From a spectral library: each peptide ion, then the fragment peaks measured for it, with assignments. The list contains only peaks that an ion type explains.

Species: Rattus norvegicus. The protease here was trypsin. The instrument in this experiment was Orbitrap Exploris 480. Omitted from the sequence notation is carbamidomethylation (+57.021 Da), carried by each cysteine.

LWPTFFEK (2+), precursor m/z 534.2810
- 120.081: 30% [imm F]
- 129.102: 25% [y1-18]
- 147.113: 12% [y1]
- 159.092: 42% [imm W]
- 171.113: 9% [PT-28 internal]
- 199.108: 14% [PT internal]
- 221.128: 2% [TF-28 internal]
- 249.123: 6% [TF internal]
- 267.149: 5% [FF-28 internal]
- 272.176: 58% [a2]
- 276.155: 11% [y2]
- 277.118: 5% [FE internal]
- 295.144: 6% [FF internal]
- 300.171: 22% [b2]
- 346.176: 20% [PTF internal]
- 384.700: 17% [y6^2]
- 396.190: 3% [TFF internal]
- 423.224: 22% [y3]
- 493.244: 10% [PTFF internal]
- 570.292: 19% [y4]
- 622.287: 12% [PTFFE internal]
- 671.339: 18% [y5]
- 768.392: 100% [y6]
How sure: 99%

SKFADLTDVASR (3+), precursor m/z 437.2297
- 120.081: 35% [imm F]
- 143.118: 7% [VA-28 internal]
- 171.113: 4% [VA internal]
- 175.119: 38% [y1]
- 187.108: 24% [DV-28 internal]
- 187.144: 6% [LT-28 internal]
- 189.087: 5% [TD-28 internal]
- 191.118: 8% [FA-28 internal]
- 215.103: 7% [DV internal]
- 215.139: 11% [LT internal]
- 216.134: 17% [b2]
- 217.082: 9% [TD internal]
- 219.113: 7% [FA internal]
- 262.151: 23% [y2]
- 333.188: 100% [y3]
- 334.140: 16% [FAD internal]
- 363.202: 7% [b3]
- 432.256: 62% [y4]
- 547.283: 85% [y5]
- 549.267: 36% [b5]
- 603.314: 4% [y11-17^2]
- 648.331: 24% [y6]
- 662.352: 16% [b6]
- 743.408: 4% [y7-18]
- 858.436: 7% [y8-18]
- 878.425: 9% [b8]
How sure: 99%

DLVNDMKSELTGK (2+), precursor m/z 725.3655
- 129.102: 100% [y1-18]
- 130.086: 31% [y1-17]
- 147.113: 24% [y1]
- 201.123: 43% [a2]
- 204.134: 12% [y2]
- 229.118: 38% [b2]
- 305.182: 10% [y3]
- 328.186: 8% [b3]
- 561.776: 10% [y10^2]
- 634.342: 9% [y6]
- 1008.503: 8% [y9]
- 1122.540: 18% [y10]
- 1221.621: 8% [y11]
How sure: 99%

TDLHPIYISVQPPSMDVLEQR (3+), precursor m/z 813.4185
- 136.076: 11% [imm Y]
- 159.113: 9% [SV-28 internal]
- 173.128: 9% [IS-28 internal]
- 175.119: 12% [y1]
- 185.092: 5% [PS internal]
- 187.108: 5% [SV internal]
- 201.123: 10% [IS internal]
- 211.144: 3% [PI internal]
- 228.134: 5% [VQ internal]
- 229.119: 3% [DL internal]
- 251.151: 3% [LH internal]
- 303.178: 9% [y2]
- 374.206: 4% [PIY internal]
- 439.228: 4% [a4]
- 467.225: 15% [b4]
- 545.305: 4% [y4]
- 641.317: 3% [y11-18^2]
- 643.315: 4% [PSMDVL internal]
- 644.373: 9% [y5]
- 677.362: 9% [b6]
- 759.400: 6% [y6]
- 840.425: 14% [b7]
- 953.509: 9% [b8]
- 977.471: 10% [y8]
- 1022.529: 18% [b9-18]
- 1040.542: 8% [b9]
- 1074.525: 34% [y9]
- 1121.603: 6% [b10-18]
- 1139.611: 3% [b10]
- 1171.577: 100% [y10]
- 1267.676: 9% [b11]
- 1282.607: 3% [y11-17]
How sure: 99%